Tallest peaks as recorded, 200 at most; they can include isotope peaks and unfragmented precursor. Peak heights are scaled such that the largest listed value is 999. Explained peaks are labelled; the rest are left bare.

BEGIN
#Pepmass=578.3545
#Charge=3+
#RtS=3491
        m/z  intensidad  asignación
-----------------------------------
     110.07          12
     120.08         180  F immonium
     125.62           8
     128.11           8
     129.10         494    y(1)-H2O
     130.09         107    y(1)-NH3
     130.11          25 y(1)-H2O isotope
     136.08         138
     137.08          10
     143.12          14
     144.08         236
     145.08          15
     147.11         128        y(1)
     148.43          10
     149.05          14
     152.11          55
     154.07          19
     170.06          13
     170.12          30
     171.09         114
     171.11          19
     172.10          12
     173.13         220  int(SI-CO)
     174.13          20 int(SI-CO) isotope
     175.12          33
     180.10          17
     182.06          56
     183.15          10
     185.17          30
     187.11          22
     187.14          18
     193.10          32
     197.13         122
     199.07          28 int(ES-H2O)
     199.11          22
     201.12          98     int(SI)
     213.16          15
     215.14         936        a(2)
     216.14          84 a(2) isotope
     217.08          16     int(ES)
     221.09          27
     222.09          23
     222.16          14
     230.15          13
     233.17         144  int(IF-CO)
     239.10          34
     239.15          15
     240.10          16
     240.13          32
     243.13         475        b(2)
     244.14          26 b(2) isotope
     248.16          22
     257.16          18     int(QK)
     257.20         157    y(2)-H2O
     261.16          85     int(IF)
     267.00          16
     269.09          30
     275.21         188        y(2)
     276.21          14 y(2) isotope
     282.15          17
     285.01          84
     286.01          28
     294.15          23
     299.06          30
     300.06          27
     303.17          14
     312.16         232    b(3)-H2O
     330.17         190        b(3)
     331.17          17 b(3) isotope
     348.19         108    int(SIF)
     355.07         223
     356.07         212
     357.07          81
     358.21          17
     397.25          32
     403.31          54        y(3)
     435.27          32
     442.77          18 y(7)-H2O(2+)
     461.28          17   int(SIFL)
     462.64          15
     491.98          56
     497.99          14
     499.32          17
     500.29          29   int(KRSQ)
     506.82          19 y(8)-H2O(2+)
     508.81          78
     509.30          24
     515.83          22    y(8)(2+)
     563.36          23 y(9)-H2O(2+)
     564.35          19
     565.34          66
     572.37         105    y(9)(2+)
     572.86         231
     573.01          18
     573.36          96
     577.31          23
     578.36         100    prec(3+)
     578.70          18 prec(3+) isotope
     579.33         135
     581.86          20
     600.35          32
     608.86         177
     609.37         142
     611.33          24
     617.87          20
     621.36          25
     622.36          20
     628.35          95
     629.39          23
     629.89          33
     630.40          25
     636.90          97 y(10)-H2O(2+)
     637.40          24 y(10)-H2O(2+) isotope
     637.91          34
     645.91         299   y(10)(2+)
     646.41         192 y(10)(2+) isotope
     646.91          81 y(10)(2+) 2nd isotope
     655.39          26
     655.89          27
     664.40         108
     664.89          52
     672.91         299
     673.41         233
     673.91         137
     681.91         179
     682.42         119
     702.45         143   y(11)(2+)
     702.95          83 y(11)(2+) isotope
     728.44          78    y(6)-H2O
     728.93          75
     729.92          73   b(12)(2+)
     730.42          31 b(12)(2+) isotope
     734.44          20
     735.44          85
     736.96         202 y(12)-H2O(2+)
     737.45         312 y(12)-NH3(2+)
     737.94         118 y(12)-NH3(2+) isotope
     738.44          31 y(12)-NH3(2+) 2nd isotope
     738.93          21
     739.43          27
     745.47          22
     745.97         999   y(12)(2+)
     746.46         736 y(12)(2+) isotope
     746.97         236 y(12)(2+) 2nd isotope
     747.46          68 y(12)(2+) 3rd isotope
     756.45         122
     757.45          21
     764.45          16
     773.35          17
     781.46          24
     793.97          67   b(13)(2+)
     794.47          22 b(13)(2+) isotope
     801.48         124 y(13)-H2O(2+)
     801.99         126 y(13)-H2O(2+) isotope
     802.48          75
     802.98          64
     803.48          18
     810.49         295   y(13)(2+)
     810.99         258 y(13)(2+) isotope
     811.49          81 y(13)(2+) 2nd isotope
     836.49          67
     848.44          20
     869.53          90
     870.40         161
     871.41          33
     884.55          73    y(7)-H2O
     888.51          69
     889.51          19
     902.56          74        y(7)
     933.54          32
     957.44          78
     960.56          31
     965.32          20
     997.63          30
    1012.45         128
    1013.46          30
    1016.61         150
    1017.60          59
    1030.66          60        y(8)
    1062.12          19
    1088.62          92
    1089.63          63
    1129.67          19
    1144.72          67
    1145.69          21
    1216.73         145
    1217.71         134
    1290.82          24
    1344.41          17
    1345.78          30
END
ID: LESIFLKRSQQKKK
Conf.: high
Modified residues: none
Chemical formula: C78H137N23O21
Theoretical neutral mass: 1732.0359 Da
Share of listed intensity explained: 57%
Bond coverage: 10 of 13
Protein: Tyrosine-protein kinase BTK (BTK, Q06187)
Taxon: Homo sapiens

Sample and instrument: The sample was prepared from Homo sapiens. Frag. method: HCD.